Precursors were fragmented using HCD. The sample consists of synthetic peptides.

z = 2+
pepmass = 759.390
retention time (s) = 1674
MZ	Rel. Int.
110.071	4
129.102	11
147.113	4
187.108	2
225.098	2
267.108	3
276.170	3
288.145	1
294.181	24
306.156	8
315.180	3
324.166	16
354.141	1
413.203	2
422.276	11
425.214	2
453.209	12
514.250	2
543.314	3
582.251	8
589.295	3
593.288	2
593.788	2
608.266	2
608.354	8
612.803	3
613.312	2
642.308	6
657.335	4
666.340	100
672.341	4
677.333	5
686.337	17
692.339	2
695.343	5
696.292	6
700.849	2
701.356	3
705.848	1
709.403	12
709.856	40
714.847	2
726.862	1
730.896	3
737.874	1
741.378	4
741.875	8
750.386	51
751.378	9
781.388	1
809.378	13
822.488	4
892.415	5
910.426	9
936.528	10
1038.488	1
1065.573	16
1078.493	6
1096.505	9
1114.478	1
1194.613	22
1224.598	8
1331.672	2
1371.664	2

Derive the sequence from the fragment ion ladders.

Given a precursor m/z of 759.390 and a charge of 2+, the neutral mass equals 1516.765 Da.

Here is the y series, read from the C-terminus and starting from water plus a proton (19.018):
y1 147.113: +128.095 = K
y2 294.181: +147.068 = F
y3 422.276: +128.095 = K
y4 608.354: +186.078 = W
y5 709.403: +101.049 = T
y6 822.488: +113.085 = L/I
y7 936.528: +114.040 = N
y8 1065.573: +129.045 = E
y9 1194.613: +129.040 = E
y10 1331.672: +137.059 = H
From the end of the y ladder to the whole peptide (MH+): 186.10 = tentatively S + V, order unknown

b-ion series, N-terminus onward, starting at 1.007 (a proton):
b2 187.108: +186.101 = tentatively S + V, order unknown
b3 324.166: +137.058 = H
b4 453.209: +129.043 = E
b5 582.251: +129.042 = E
b6 696.292: +114.041 = N
b7 809.378: +113.086 = L/I
b8 910.426: +101.048 = T
b9 1096.505: +186.079 = W
b10 1224.598: +128.093 = K
b11 1371.664: +147.066 = F
Subtracting water and the last b ion from MH+: 128.10 = K

These singly charged ions give only part of the sequence: [gap 186.101]HEENLTWKFK. L stands for leucine or isoleucine, which have the same mass.

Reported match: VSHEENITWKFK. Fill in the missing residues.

186.101 = VS (calculated 186.100)
Its calculated mass is 1516.767 Da, and the precursor gives 1516.765.

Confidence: very high
Fragment annotation:
110.071 imm(H)
129.102 y1-H2O
147.113 y1
187.108 b2
225.098 int(SH)
267.108 int(HE)
276.170 y2-H2O
294.181 y2
306.156 b3-H2O
315.180 int(WK)
324.166 b3
354.141 int(SHE)
422.276 y3
425.214 a4
453.209 b4
582.251 b5
589.295 y9-NH3(2+)
608.354 y4
612.803 b10(2+)
657.335 y10-H2O(2+)
666.340 y10(2+)
677.333 b11-H2O(2+)
686.337 b11(2+)
696.292 b6
700.849 y11-H2O(2+)
701.356 y11-H2O(2+) iso1
709.403 y5
709.856 y11(2+)
750.386 precursor-H2O(2+)
781.388 a7
809.378 b7
822.488 y6
892.415 b8-H2O
910.426 b8
936.528 y7
1065.573 y8
1078.493 b9-H2O
1096.505 b9
1194.613 y9
1224.598 b10
1331.672 y10
1371.664 b11